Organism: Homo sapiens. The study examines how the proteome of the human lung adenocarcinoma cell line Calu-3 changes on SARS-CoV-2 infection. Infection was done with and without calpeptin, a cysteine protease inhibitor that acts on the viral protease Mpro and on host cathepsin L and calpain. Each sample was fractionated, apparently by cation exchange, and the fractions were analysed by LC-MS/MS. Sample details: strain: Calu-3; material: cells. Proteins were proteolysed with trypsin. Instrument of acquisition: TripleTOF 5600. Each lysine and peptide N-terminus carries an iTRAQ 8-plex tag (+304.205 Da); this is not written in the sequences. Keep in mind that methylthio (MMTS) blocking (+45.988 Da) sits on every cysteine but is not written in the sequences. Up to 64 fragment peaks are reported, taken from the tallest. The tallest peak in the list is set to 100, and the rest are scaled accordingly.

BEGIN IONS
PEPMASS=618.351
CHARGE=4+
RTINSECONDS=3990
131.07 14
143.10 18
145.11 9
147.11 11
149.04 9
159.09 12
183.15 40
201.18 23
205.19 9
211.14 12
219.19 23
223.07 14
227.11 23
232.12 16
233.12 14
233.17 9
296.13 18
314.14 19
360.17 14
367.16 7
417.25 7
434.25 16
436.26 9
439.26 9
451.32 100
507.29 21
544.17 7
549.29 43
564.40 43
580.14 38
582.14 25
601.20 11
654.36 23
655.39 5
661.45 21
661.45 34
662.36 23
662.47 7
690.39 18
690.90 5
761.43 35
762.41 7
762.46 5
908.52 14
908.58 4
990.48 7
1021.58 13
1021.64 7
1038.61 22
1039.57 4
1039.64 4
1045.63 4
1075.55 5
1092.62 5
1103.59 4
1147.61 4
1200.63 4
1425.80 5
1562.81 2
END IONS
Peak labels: 451.32 [y1 +K], 564.40 [y2 +L], 661.45 [y3 +P], 1045.63 [y7], 434.25 [b1 +E], 549.29 [b2 +D], 662.36 [b3 +L], 761.43 [b4 +V], 908.52 [b5 +F], 1021.58 [b6 +I], 1425.80 [b9 +FWA], 159.09 [imm(W)]
First choice: EDLVFIFWAPESAPLK
Confidence: firm
Modifications: only the fixed ones
Chemical formula: C105[13C]14H180N24[15N]2O30
Share of listed intensity explained: 37%
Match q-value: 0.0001
Observed mass: 2469.375 Da